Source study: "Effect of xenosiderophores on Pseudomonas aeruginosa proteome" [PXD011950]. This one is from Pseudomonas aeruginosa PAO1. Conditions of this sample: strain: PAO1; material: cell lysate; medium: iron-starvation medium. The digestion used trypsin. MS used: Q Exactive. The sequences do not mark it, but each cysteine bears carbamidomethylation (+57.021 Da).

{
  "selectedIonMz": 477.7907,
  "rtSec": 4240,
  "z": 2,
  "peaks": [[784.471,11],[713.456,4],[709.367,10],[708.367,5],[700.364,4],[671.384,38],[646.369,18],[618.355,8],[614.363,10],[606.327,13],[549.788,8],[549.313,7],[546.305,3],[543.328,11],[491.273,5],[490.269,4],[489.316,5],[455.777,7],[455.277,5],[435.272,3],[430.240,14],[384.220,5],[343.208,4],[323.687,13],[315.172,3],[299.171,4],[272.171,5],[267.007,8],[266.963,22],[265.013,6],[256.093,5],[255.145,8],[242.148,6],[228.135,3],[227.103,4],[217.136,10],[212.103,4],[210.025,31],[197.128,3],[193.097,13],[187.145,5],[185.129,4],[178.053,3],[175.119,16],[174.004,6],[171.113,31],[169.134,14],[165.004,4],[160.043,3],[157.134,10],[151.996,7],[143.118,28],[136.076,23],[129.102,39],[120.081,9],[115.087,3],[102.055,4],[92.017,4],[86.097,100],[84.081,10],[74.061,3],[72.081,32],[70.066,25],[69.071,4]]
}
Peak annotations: y1 +R at 175.119; y2 +P at 272.171; y3 +A at 343.208; y4 +S at 430.240; y5 +L at 543.328; y6 +A at 614.363; y7 +G at 671.384; y8 +I at 784.471; b2 +VA at 171.113; y2-NH3 at 255.145; y6-NH3^2+ at 299.171; y8-NH3^2+ at 384.220; a2 at 143.118; internal-AI-CO at 157.134; internal-AI at 185.129; internal-AIG at 242.148; immonium P at 70.066; immonium V at 72.081; immonium L/I at 86.097
Matches:
* VAIGALSAPR (confidence 99%)
Mass error: +1.1 ppm
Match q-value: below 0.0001
Measured neutral mass: 953.567 Da